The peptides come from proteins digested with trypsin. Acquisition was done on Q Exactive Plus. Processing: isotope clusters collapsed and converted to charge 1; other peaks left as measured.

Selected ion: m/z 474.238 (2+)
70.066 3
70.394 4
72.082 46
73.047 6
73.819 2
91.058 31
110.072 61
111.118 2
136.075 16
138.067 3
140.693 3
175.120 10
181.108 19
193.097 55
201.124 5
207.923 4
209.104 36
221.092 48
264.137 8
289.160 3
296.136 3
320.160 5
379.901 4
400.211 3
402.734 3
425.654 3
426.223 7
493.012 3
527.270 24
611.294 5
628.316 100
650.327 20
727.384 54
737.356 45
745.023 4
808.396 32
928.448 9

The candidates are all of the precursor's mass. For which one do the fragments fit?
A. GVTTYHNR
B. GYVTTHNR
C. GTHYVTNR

Choose B, GYVTTHNR. A count of matched b and y ions gives 3 for A, 9 for B and 3 for C.

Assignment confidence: very strong
Fragment annotation: [(175.120, "y(1) +R"), (289.160, "y(2) +N"), (426.223, "y(3) +H"), (527.270, "y(4) +T"), (264.137, "y(4)^2"), (628.316, "y(5) +T"), (727.384, "y(6) +V"), (221.092, "b(2) +GY"), (320.160, "b(3) +V"), (611.294, "y(5)-NH3"), (193.097, "a(2)"), (201.124, "int VT"), (72.082, "Imm-V"), (110.072, "Imm-H"), (136.075, "Imm-Y")]